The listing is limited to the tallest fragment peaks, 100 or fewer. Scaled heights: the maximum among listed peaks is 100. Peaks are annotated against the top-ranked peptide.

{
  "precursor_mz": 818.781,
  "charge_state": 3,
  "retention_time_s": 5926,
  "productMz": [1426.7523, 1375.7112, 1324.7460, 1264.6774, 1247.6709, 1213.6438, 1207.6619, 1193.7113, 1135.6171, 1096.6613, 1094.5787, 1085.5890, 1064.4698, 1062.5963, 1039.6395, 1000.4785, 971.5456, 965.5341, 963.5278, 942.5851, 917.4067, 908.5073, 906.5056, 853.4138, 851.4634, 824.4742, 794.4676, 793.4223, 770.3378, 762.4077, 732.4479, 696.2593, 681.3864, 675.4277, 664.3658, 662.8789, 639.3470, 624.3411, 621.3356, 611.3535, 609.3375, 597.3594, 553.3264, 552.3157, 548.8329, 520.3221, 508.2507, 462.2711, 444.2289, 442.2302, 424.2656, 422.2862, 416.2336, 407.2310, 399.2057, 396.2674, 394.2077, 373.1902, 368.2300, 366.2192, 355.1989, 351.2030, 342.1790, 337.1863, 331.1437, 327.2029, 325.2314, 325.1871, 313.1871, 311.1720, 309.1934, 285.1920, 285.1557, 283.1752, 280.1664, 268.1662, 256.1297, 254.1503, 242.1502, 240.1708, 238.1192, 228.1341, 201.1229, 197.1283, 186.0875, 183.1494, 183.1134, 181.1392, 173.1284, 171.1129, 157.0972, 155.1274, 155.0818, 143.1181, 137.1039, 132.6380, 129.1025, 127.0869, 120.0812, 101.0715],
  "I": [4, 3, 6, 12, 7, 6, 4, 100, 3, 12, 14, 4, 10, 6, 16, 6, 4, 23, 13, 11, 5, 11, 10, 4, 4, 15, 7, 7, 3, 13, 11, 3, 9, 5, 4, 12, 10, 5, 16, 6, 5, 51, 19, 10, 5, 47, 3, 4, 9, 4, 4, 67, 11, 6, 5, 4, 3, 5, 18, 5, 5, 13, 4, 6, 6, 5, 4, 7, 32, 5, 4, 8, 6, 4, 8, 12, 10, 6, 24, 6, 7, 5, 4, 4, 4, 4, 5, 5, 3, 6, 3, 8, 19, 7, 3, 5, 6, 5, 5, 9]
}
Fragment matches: 101.07 -> imm Q | 127.09 -> a2 | 155.08 -> b2 | 155.13 -> y1 | 228.13 -> a3 | 238.12 -> b3-H2O | 256.13 -> b3 | 268.17 -> internal GLP | 285.16 -> internal GVQ | 325.19 -> internal GGLP | 325.23 -> y3 | 327.20 -> a4 | 337.19 -> b4-H2O | 342.18 -> internal GVQG | 355.20 -> b4 | 373.19 -> internal LQM | 394.21 -> b5-H2O | 399.21 -> internal MPGI | 422.29 -> y4 | 508.25 -> b7-H2O | 552.32 -> internal PGIGVQ | 553.33 -> y5 | 611.35 -> a8 | 621.34 -> b8-H2O | 639.35 -> b8 | 664.37 -> y6-NH3 | 681.39 -> y6 | 793.42 -> b10 | 794.47 -> y7 | 851.46 -> y17-NH3^2 | 906.51 -> b11 | 908.51 -> y8 | 963.53 -> b12 | 965.53 -> y9 | 1062.60 -> b13 | 1094.58 -> y10 | 1207.66 -> y11 | 1247.67 -> b15 | 1264.68 -> y12 | 1375.71 -> y13-NH3
Peptide: GPTVGGGLPGIGVQGLEGNLQMPGIK[+8.0142] (99%)
Chemical formula: C101[13C]6H180N28[15N]2O33S
Bond coverage: 19 of 25
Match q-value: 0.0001
Protein: Neuroblast differentiation-associated protein AHNAK (AHNAK, Q09666)
Neutral mass: 2453.321 Da

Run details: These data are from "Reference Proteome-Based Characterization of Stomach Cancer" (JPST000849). The sample derives from Homo sapiens. Recorded for this sample: strain: MKN-45; material: cells; health: stomach cancer; fraction: fraction 7. Protease: trypsin. The measurements used Q Exactive as the mass spectrometer and HCD for fragmentation.